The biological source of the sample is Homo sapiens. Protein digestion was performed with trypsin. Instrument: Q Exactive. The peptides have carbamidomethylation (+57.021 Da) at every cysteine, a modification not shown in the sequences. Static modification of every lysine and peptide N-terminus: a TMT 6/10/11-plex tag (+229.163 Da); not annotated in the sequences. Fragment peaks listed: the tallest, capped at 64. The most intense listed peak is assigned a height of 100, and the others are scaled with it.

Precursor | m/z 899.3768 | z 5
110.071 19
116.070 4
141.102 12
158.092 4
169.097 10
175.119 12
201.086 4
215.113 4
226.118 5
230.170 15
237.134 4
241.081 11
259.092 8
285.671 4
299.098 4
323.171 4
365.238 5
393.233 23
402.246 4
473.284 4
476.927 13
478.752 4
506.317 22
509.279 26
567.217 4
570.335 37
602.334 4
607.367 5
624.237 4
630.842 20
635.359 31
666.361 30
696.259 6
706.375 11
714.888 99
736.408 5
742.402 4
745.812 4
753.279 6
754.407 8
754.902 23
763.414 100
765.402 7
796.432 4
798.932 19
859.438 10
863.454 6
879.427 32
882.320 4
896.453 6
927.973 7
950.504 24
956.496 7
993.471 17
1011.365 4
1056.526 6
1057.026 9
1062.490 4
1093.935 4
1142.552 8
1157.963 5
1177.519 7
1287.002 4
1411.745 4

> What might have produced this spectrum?
YLEEDNS[Phospho]DES[Phospho]DAEGEHGDGAEEEAPPAGPRPGPEPAGLGR [0.99]

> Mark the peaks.
110.07: Imm-H
141.10: int. AP-CO
158.09: y(1)-NH3
169.10: int. AP
175.12: y(1)
201.09: int. AE
215.11: y(2)-NH3
226.12: int. PAG
230.17: tag ion
241.08: int. EE-H2O
259.09: int. EE
285.67: y(6)^2+
323.17: int. PPAG
365.24: a(1)
393.23: b(1)
402.25: y(4)
473.28: y(5)
476.93: y(15)^3+
506.32: b(2)
509.28: y(16)^3+
570.34: y(6)
602.33: y(12)^2+
607.37: a(3)
630.84: y(13)^2+
635.36: b(3)
666.36: y(14)^2+
706.38: y(15)-NH3^2+
714.89: y(15)^2+
754.41: y(16)-H2O^2+
754.90: y(16)-NH3^2+
763.41: y(16)^2+
796.43: y(8)
798.93: y(17)^2+
863.45: y(18)^2+
879.43: b(5)
927.97: y(19)^2+
950.50: y(10)
993.47: b(6)
1056.53: y(22)^2+
1057.03: y(22)^2+ isotope
1062.49: b(7)-H3PO4
1142.55: y(24)^2+
1177.52: b(8)-H3PO4
1411.75: y(15)-NH3

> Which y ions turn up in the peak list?
y1, y4, y5, y6, y8, y10, y12, y13, y14, y15, y16, y17, y18, y19, y22 and y24.

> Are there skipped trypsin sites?
None were missed.

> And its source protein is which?
Protein unc-93 homolog B1 (UNC93B1, Q9H1C4), residues 541 to 580.

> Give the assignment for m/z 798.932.
The peak at m/z 798.932 is the ion y(17)^2+, which here means the last 17 residues (APPAGPRPGPEPAGLGR), charge 2+.